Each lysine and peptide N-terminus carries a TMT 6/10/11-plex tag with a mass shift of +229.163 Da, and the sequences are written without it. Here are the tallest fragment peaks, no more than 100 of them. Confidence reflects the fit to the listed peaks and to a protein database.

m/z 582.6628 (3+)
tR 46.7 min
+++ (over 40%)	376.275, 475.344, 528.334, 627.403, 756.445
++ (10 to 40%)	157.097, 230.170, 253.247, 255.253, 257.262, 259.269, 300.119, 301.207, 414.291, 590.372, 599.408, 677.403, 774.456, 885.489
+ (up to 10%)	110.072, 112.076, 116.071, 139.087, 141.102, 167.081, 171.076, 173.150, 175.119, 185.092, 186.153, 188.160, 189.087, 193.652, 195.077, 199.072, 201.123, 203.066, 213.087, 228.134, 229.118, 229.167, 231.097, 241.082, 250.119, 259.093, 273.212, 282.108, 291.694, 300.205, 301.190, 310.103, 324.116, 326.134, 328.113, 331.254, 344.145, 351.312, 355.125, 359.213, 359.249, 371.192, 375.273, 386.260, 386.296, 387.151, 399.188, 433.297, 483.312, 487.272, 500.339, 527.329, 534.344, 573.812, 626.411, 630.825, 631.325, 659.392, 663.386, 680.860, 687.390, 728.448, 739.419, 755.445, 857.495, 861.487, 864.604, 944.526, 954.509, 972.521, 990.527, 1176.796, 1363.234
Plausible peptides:
1) ALNVEESPSDVK - near certain
Elemental formula: C70[13C]8H130N16[15N]2O26
Calculated monoisotopic mass: 1744.9613 Da
Protein match: Glutaredoxin-dependent peroxiredoxin (prx, Q6KBB1)
Location: 177-188
Organism: Pisum sativum
Measured neutral mass: 1744.967 Da
Order not fixed by the main ion series: none
Assigned peaks:
376.275 → y1
475.344 → y2
590.372 → y3
677.403 → y4
774.456 → y5
861.487 → y6
990.527 → y7
301.207 → b1
414.291 → b2
528.334 → b3
627.403 → b4
756.445 → b5
885.489 → b6
972.521 → b7
359.249 → y1-NH3
659.392 → y4-H2O
739.419 → b5-NH3
954.509 → b7-H2O
273.212 → a1
386.296 → a2
500.339 → a3
599.408 → a4
728.448 → a5
857.495 → a6
944.526 → a7
157.097 → int SP-CO
167.081 → int SP-H2O
185.092 → int SP
201.123 → int VE-CO
203.066 → int SD
228.134 → int LN
229.118 → int VE
231.097 → int EE-CO
241.082 → int EE-H2O
259.093 → int EE
282.108 → int PSD-H2O
300.119 → int PSD
387.151 → int SPSD
399.188 → int PSDV
230.170 → cleaved tag

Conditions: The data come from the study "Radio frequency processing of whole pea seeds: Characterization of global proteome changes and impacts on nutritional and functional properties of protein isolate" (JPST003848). The sample was sourced from Lathyrus oleraceus subsp. oleraceus. Digestion of the proteins employed trypsin. Data were collected on Q Exactive.